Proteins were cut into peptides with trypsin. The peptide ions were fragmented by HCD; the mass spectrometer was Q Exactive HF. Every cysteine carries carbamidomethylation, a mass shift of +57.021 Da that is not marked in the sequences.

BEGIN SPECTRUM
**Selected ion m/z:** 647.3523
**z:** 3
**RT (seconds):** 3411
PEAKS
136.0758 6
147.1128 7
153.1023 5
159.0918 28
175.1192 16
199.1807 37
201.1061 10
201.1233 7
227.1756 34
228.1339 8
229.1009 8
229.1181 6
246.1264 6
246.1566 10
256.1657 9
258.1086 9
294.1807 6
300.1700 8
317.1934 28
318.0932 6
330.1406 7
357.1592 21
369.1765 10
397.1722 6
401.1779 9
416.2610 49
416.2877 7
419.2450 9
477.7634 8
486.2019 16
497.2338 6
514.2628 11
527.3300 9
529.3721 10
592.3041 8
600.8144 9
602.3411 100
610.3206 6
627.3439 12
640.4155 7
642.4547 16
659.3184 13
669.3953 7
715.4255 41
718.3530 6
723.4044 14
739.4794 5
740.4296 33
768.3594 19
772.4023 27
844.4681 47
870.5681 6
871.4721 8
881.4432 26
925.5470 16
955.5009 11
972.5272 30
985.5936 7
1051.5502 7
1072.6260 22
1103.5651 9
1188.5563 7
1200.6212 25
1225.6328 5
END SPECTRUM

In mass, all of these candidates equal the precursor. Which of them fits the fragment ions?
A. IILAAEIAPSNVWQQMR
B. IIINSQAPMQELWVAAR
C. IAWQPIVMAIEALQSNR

Option B: IIINSQAPMQELWVAAR. Ion matches (b and y): 2 for A, 15 for B and 1 for C.

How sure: secure
Fragment matches: 175.1192: y(1) | 246.1566: y(2) | 317.1934: y(3) | 416.2610: y(4) | 602.3411: y(5) | 715.4255: y(6) | 844.4681: y(7) | 972.5272: y(8) | 1103.5651: y(9) | 1200.6212: y(10) | 600.8144: y(10)^2 | 227.1756: b(2) | 669.3953: b(6) | 740.4296: b(7) | 1225.6328: b(11) | 300.1700: y(3)-NH3 | 955.5009: y(8)-NH3 | 477.7634: y(8)-H2O^2 | 592.3041: y(10)-NH3^2 | 723.4044: b(7)-NH3 | 199.1807: a(2) | 201.1061: int(PM-CO) | 228.1339: int(IN) | 229.1009: int(PM) | 258.1086: int(QE) | 330.1406: int(NSQ) | 357.1592: int(PMQ) | 401.1779: int(NSQA) | 486.2019: int(PMQE) | 159.0918: imm W